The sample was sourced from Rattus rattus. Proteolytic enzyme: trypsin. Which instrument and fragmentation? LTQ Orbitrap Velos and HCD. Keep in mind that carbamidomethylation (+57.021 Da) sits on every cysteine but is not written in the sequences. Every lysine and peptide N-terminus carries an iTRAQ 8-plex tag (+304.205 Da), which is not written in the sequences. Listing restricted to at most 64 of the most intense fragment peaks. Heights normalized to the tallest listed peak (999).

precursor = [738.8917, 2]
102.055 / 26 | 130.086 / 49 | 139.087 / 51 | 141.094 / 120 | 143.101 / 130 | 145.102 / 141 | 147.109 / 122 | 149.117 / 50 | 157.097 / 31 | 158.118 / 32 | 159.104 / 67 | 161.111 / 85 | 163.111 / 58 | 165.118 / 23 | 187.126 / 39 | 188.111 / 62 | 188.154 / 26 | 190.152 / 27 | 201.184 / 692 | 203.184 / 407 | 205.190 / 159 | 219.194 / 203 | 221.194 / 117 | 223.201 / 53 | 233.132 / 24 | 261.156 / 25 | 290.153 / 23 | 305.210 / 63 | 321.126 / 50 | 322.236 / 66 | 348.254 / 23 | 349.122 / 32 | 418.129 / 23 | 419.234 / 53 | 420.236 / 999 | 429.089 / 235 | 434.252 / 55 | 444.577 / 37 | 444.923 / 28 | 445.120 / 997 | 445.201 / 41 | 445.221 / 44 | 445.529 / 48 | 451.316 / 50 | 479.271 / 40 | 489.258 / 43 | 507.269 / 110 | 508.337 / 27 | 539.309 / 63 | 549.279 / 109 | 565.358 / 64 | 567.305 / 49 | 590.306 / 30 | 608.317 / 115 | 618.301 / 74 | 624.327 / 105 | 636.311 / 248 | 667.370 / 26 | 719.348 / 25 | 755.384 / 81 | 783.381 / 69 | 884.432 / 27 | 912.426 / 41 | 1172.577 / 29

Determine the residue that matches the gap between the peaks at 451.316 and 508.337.
Peak-to-peak difference 57.021; matches glycine (G), residue mass 57.021.

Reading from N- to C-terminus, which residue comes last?
K, lysine.

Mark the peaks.
mz,ion
451.316,y1 +K
508.337,y2 +G
565.358,y3 +G
420.236,b1 +D
507.269,b2 +S
636.311,b3 +E
783.381,b4 +F
912.426,b5 +E
489.258,b2-18
618.301,b3-18
479.271,a2
608.317,a3
755.384,a4
884.432,a5
102.055,E immonium
305.210,whole tag

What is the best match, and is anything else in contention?
DSEFEGGK [99%]

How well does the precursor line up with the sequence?
The error is -2.0 ppm, given a calculated m/z of 738.8931.